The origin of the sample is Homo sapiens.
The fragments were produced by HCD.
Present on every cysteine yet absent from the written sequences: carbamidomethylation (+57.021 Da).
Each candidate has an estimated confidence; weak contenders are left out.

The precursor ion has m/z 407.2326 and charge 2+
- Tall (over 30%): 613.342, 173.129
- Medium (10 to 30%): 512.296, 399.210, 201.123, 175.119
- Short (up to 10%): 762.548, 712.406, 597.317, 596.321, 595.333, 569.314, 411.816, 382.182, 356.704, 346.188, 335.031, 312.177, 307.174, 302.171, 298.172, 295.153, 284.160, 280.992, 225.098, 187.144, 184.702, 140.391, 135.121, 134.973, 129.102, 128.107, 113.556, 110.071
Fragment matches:
m/z 613.342: y5
m/z 173.129: a2
m/z 399.210: y3
m/z 512.296: y4
m/z 201.123: b2
m/z 175.119: y1
m/z 596.321: y5-NH3
m/z 225.098: int(SH)
m/z 307.174: y5++
m/z 382.182: y3-NH3
m/z 712.406: y6
m/z 312.177: y2
m/z 295.153: y2-NH3
m/z 595.333: y5-H2O
m/z 284.160: b3-H2O
m/z 302.171: b3
m/z 298.172: y5-H2O++
m/z 110.071: Imm-H
Candidate sequences: {"TVTISHR": "99%"}
Mods: none
Protein match: Bifunctional methylenetetrahydrofolate dehydrogenase/cyclohydrolase, mitochondrial (MTHFD2, P13995)
Position in protein: 227-233
Species: Homo sapiens